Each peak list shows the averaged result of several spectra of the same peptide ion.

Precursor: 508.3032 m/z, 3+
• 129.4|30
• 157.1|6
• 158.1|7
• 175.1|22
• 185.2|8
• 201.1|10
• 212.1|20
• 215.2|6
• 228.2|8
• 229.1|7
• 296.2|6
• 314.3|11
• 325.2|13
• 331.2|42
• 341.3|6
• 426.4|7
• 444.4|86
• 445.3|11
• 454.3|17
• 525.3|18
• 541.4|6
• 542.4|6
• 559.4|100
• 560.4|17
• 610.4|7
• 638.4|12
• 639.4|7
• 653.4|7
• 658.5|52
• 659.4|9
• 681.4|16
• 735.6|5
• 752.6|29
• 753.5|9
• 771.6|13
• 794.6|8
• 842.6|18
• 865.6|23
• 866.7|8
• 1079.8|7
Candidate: VKPNIEALVDIGVR - near certain
Mods: none
Elemental formula: C68H119N19O20
Share of listed intensity explained: 75%
Cleavages seen: 9 of 13
Protein: Transcription termination factor MTERF4, chloroplastic (MTERF4, B6TGN4)
Protein positions: 279-292
Organism: Zea mays
Order not fixed by the main ion series: V1-K2, N4-E6, G12-V13
Explained peaks:
y1-NH3	158.1
y1	175.1
b2	228.2
y3-NH3	314.3
b3	325.2
y3	331.2
b6 2+	341.3
y4-H2O	426.4
y4	444.4
y4 13C	445.3
y5-H2O	541.4
y5	559.4
y5 13C	560.4
a6	653.4
y6	658.5
y6 13C	659.4
b6	681.4
b7	752.6
b7 13C	753.5
y7	771.6
y8	842.6
b8	865.6
b8 13C	866.7
b10	1079.8

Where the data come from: Taxonomy: Zea mays. The fragments were produced by HCD. MS2 resolution: low (0.5 m/z tolerance).